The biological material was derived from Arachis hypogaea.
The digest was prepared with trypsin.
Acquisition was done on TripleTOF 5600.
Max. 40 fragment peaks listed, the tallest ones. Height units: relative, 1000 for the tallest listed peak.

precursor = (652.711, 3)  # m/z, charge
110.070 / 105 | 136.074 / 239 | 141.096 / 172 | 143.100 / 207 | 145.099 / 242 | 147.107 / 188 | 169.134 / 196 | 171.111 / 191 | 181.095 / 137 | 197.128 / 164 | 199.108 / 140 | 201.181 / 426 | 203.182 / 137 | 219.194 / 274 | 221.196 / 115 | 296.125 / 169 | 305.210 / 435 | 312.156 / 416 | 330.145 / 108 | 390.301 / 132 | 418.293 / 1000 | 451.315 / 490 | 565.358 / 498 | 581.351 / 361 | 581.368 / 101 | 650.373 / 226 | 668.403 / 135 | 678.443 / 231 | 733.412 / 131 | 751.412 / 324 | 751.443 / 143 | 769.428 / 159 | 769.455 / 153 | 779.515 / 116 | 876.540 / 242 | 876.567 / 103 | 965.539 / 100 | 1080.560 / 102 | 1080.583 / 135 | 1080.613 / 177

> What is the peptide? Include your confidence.
#1 [iTRAQ8plex]-IYSTPVDPTLNK[iTRAQ8plex]	confident

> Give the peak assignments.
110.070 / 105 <n/a> | 136.074 / 239 <imm Y> | 141.096 / 172 <n/a> | 143.100 / 207 <n/a> | 145.099 / 242 <n/a> | 147.107 / 188 <n/a> | 169.134 / 196 <PV-28 internal> | 171.111 / 191 <TP-28 internal> | 181.095 / 137 <TP-18 internal> | 197.128 / 164 <PV internal> | 199.108 / 140 <TP internal> | 201.181 / 426 <n/a> | 203.182 / 137 <n/a> | 219.194 / 274 <n/a> | 221.196 / 115 <n/a> | 296.125 / 169 <n/a> | 305.210 / 435 <whole tag> | 312.156 / 416 <PVD internal> | 330.145 / 108 <n/a> | 390.301 / 132 <a1> | 418.293 / 1000 <b1> | 451.315 / 490 <y1> | 565.358 / 498 <y2> | 581.351 / 361 <b2> | 581.368 / 101 <n/a> | 650.373 / 226 <b3-18> | 668.403 / 135 <n/a> | 678.443 / 231 <y3> | 733.412 / 131 <n/a> | 751.412 / 324 <n/a> | 751.443 / 143 <n/a> | 769.428 / 159 <b4> | 769.455 / 153 <n/a> | 779.515 / 116 <n/a> | 876.540 / 242 <y5> | 876.567 / 103 <n/a> | 965.539 / 100 <n/a> | 1080.560 / 102 <n/a> | 1080.583 / 135 <b7> | 1080.613 / 177 <n/a>

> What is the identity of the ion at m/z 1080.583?
m/z 1080.583 is assigned as b7, that is, the first 7 residues (IYSTPVD), charge 1+.

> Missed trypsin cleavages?
None present.

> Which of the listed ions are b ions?
b1, b2, b4 and b7.